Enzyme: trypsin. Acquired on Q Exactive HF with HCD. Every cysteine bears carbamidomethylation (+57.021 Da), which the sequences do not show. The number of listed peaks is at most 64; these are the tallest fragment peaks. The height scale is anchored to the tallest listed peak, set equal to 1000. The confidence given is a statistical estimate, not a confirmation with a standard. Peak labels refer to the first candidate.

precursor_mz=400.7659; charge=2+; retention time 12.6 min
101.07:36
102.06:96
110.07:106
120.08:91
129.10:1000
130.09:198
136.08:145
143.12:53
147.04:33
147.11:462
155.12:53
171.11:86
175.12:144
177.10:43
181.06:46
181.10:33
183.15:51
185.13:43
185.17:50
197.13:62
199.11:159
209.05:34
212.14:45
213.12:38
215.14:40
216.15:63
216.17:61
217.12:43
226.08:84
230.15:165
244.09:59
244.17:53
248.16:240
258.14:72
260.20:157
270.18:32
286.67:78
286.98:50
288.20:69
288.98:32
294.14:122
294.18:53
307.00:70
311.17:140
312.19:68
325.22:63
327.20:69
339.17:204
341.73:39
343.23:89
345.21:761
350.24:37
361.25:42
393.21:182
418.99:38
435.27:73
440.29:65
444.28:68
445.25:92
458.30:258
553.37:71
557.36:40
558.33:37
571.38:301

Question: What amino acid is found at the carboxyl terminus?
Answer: Lysine, K.

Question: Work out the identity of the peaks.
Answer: 147.11 = y1 +K, 260.20 = y2 +I, 361.25 = y3 +T, 458.30 = y4 +P, 571.38 = y5 +L, 350.24 = y6^2 +K, 230.15 = b2 +TK, 343.23 = b3 +L, 440.29 = b4 +P, 129.10 = y1-H2O, 130.09 = y1-NH3, 553.37 = y5-H2O, 341.73 = y6-NH3^2, 212.14 = b2-H2O, 213.12 = b2-NH3, 325.22 = b3-H2O, 294.18 = int(LPT-H2O), 312.19 = int(LPT)

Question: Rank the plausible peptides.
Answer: TKLPTIK (prob. 99%)

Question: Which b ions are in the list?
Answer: b2, b3 and b4.

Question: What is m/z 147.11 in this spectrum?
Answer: At m/z 147.11 the ion is y1, which denotes the last residue (K), charge 1+.